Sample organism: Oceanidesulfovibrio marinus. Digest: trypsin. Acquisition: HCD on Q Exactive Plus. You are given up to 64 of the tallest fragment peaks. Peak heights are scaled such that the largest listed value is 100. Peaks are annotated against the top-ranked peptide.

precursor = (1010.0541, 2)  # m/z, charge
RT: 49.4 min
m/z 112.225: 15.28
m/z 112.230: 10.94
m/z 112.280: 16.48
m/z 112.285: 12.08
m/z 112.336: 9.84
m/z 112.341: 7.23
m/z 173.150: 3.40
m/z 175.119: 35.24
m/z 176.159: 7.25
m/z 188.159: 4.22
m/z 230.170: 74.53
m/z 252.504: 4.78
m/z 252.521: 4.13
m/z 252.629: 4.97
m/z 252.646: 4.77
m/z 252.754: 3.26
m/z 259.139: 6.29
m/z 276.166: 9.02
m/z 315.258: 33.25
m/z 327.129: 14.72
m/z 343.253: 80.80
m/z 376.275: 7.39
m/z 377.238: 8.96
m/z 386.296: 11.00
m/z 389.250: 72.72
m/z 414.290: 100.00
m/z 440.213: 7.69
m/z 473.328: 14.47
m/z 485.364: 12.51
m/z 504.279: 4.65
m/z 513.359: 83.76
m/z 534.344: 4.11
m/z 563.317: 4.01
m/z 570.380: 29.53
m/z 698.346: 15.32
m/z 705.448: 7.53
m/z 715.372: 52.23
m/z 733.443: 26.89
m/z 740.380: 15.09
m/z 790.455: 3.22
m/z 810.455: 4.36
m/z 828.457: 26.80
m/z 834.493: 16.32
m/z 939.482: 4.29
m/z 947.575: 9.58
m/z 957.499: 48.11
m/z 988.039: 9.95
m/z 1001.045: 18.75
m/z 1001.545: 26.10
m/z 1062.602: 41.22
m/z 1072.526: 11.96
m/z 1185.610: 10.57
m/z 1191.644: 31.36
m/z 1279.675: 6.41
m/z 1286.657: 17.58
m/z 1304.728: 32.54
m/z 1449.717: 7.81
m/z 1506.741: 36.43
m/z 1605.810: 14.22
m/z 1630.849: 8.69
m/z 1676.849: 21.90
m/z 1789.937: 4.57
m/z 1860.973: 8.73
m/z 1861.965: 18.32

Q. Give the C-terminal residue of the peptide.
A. Arginine (R)

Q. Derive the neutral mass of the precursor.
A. (m/z − 1.00728) × 2 = 2018.094 Da.

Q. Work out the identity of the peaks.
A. 175.119: y1, 230.170: cleaved tag, 259.139: y2-NH3, 276.166: y2, 315.258: a1, 327.129: int PND, 343.253: b1, 386.296: a2, 389.250: y3, 414.290: b2, 440.213: int IPND, 485.364: a3, 504.279: y4, 513.359: b3, 570.380: b4, 698.346: y6-NH3, 705.448: a5, 715.372: y6, 733.443: b5, 828.457: y7, 834.493: b6, 939.482: y8-H2O, 947.575: b7, 957.499: y8, 1001.045: prec-H2O^2+, 1001.545: prec-NH3^2+, 1062.602: b8, 1072.526: y9, 1185.610: y10, 1191.644: b9, 1286.657: y11, 1304.728: b10, 1449.717: y12, 1506.741: y13, 1605.810: y14, 1630.849: b13, 1676.849: y15

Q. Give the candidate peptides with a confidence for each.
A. (tmt)-LAVGYTLDEIPNDITR
Chance of being right: 0.99

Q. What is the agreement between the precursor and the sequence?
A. Referenced to the computed m/z of 1010.0516, the error is +2.4 ppm.

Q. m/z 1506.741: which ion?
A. The peak at m/z 1506.741 is the ion y13, which here means the last 13 residues (GYTLDEIPNDITR), charge 1+.

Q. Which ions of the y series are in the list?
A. y1, y2, y3, y4, y6, y7, y8, y9, y10, y11, y12, y13, y14 and y15.

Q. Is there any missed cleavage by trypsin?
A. The peptide contains none.